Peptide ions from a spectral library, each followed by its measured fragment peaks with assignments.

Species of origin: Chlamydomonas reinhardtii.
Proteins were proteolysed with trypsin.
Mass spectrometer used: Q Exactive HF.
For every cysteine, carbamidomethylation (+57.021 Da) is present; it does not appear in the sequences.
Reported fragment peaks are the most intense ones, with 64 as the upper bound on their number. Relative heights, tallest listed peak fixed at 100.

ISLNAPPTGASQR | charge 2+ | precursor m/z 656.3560
120.0808	1	?
129.1024	3	?
136.0757	2	?
147.1125	1	?
158.0922	1	y(1)-NH3
175.1190	4	y(1)
201.1232	3	b(2)
228.1342	1	?
240.1337	1	?
254.1497	4	?
258.1441	1	?
272.1618	2	?
315.1649	2	internal SLN
323.1342	1	?
325.1874	1	?
341.1442	1	?
349.1804	1	?
358.6867	2	y(7)++
386.2020	3	internal SLNA
394.2095	2	?
399.2330	2	?
412.2161	2	?
418.2054	2	?
439.2533	2	?
451.5553	2	?
475.2546	3	?
499.2845	2	b(5)
518.2659	2	y(5)
590.2889	4	?
595.2928	2	?
618.2914	3	?
620.1775	5	?
628.3405	28	?
639.3084	5	?
645.3483	3	?
710.3074	17	?
716.3709	20	y(7)
753.3575	6	?
796.3885	6	y(8)-NH3
813.4213	100	y(8)
839.3565	20	?
884.4516	12	y(9)
938.4376	6	?
968.3956	37	?
982.4760	7	?
995.4573	18	?
998.5046	18	y(10)
1039.4268	43	?
1142.5212	13	?
P(correct): 0.99